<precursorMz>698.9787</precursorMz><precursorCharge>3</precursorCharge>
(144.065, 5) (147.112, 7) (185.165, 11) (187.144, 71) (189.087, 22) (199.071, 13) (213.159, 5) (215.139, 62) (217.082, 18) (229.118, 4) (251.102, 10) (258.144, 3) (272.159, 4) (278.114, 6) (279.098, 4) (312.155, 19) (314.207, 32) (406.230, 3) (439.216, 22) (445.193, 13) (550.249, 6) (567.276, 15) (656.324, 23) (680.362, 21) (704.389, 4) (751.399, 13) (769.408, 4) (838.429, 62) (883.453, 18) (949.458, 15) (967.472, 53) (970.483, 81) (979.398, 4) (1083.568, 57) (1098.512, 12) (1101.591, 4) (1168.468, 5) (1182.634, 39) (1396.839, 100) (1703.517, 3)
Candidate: DTLDYSSNTMESALQYEK - secure, 99%
Formula: C88H135N21O36S; Calculated monoisotopic mass: 2093.9099 Da; Explained intensity: 37%; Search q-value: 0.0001; Source protein: Cysteine--tRNA ligase, cytoplasmic (Cars1, Q9ER72); Position in protein: 523-540; Organism: Mus musculus; Neutral mass: 2093.914 Da
Ion assignments:
(144.065, 5)(?) (147.112, 7)(y1) (185.165, 11)(?) (187.144, 71)(?) (189.087, 22)(a2) (199.071, 13)(b2-H2O) (213.159, 5)(?) (215.139, 62)(?) (217.082, 18)(b2) (229.118, 4)(?) (251.102, 10)(?) (258.144, 3)(y2-H2O) (272.159, 4)(int. SAL) (278.114, 6)(?) (279.098, 4)(?) (312.155, 19)(b3-H2O) (314.207, 32)(?) (406.230, 3)(?) (439.216, 22)(y3) (445.193, 13)(b4) (550.249, 6)(y4-NH3) (567.276, 15)(y4) (656.324, 23)(?) (680.362, 21)(y5) (704.389, 4)(?) (751.399, 13)(y6) (769.408, 4)(?) (838.429, 62)(y7) (883.453, 18)(?) (949.458, 15)(y8-H2O) (967.472, 53)(y8) (970.483, 81)(?) (979.398, 4)(b9-H2O) (1083.568, 57)(?) (1098.512, 12)(y9) (1101.591, 4)(?) (1168.468, 5)(?) (1182.634, 39)(?) (1396.839, 100)(?) (1703.517, 3)(?)

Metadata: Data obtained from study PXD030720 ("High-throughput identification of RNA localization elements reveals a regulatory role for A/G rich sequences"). Sampled organism(s): Mus musculus. Recorded for this sample: material: RNA pull-down eluate from differentiated neuronal cell lysate; extract: desthiobiotinylated RNA affinity purification. Digestion: trypsin. Run on Q Exactive HF. Multiply charged fragments may be listed at their singly charged m/z, since the data were charge-deconvoluted.